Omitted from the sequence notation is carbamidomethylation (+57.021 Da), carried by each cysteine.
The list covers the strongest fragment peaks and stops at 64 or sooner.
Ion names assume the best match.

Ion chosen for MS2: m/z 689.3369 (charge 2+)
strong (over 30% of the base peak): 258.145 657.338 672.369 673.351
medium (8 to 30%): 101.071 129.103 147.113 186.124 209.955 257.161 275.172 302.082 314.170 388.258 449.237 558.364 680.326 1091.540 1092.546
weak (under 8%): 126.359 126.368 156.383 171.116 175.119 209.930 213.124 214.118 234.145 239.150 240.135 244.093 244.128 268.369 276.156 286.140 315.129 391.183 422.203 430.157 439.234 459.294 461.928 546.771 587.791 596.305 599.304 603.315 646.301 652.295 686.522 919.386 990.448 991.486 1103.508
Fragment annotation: imm(Q) 101.071 | y(1)-H2O 129.103 | y(1) 147.113 | y(2)-H2O 257.161 | y(2)-NH3 258.145 | y(2) 275.172 | internal-DVA 286.140 | b(3) 315.129 | y(3) 388.258 | b(4) 430.157 | y(4) 459.294 | y(5) 558.364 | y(10)-NH3^2+ 587.791 | y(10)^2+ 596.305 | prec-CH4SO^2+ 657.338 | prec-H2O^2+ 680.326 | b(8) 919.386 | b(10) 1103.508
Peptide call: ADQDKM[Oxidation]DVALQK
Confidence: 0.99
PTMs: oxidation on M6
Chemical formula: C56H96N16O22S
Matched intensity: 42%
Precursor neutral mass: 1376.659 Da
Residues the ladder does not order: A1-D2, K5-D7

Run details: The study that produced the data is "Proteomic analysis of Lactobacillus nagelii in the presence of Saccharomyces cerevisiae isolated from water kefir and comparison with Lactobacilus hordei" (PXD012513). Conditions of this sample: organism: Liquorilactobacillus hordei; strain: TMW 1.1822; material: whole culture cells; treatment: none (single culture); time: 10 hour; medium: water kefir medium. The proteins underwent trypsin digestion. Spectra from Q Exactive HF, fragmentation method HCD.